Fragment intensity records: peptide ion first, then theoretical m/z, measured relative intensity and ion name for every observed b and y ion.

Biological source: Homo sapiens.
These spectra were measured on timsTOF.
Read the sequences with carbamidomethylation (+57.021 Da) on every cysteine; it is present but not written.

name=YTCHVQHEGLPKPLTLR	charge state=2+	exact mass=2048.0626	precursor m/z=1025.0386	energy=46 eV
mz	rel_int	Annotation
599.388	62	y5
661.276	100	b5
824.535	79	y7
1055.436	68	b8
1123.683	82	y10
1260.742	60	y11
//

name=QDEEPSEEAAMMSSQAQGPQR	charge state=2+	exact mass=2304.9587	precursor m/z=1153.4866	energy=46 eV
mz	rel_int	Annotation
457.252	46	y4
502.178	60	b4
784.406	56	y7
944.348	100	b8
1086.422	30	b10
1089.511	44	y10
1362.625	41	y13
1491.668	55	y14
//

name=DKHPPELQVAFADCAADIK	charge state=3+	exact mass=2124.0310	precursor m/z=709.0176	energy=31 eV
mz	rel_int	Annotation
260.197	49	y2
375.224	41	y3
381.188	47	b3
409.214	54	b7++
446.261	43	y4
473.243	90	b8++
478.241	52	b4
505.734	56	y9++
517.298	23	y5
522.777	100	b9++
558.296	43	b10++
575.294	33	b5
590.787	60	y11++
631.830	58	b11++
654.816	69	y12++
667.349	53	b12++
677.329	34	y6
704.336	23	b6
724.862	34	b13++
792.356	27	y7
817.420	48	b7
840.396	17	b15++
863.393	38	y8
872.932	18	y16++
933.428	43	b17++
941.462	50	y17++
945.479	20	b8
1010.461	31	y9
1044.547	11	b9
1081.498	47	y10
1115.584	32	b10
1180.567	22	y11
1262.653	13	b11
//

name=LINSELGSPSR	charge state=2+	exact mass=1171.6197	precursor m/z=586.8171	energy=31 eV
mz	rel_int	Annotation
227.175	18	b2
341.218	19	b3
359.204	14	y3
428.250	15	b4
446.236	19	y4
503.257	100	y5
557.293	14	b5
616.341	95	y6
670.377	12	b6
727.398	10	b7
745.384	33	y7
814.430	6	b8
832.416	34	y8
946.459	65	y9
1059.543	8	y10
//

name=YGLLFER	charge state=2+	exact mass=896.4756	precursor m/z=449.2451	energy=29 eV
mz	rel_int	Annotation
304.162	8	y2
334.176	15	b3
447.260	16	b4
451.230	39	y3
564.314	30	y4
677.398	16	y5
723.371	10	b6
734.420	100	y6
//

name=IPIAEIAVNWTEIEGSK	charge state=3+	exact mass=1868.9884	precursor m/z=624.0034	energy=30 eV
mz	rel_int	Annotation
395.265	18	b4
420.209	28	y4
524.308	34	b5
533.293	26	y5
637.392	22	b6
662.336	16	y6
673.851	49	y12++
708.429	52	b7
763.383	100	y7
807.497	21	b8
921.540	22	b9
949.463	19	y8
1063.505	40	y9
1162.574	30	y10
1208.667	15	b11
1337.710	19	b12
//

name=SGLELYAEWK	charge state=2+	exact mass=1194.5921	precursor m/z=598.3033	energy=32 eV
mz	rel_int	Annotation
333.192	43	y2
387.187	63	b4
462.235	52	y3
500.271	59	b5
533.272	83	y4
696.335	79	y5
809.419	48	y6
863.415	24	b8
938.462	51	y7
1051.546	100	y8
//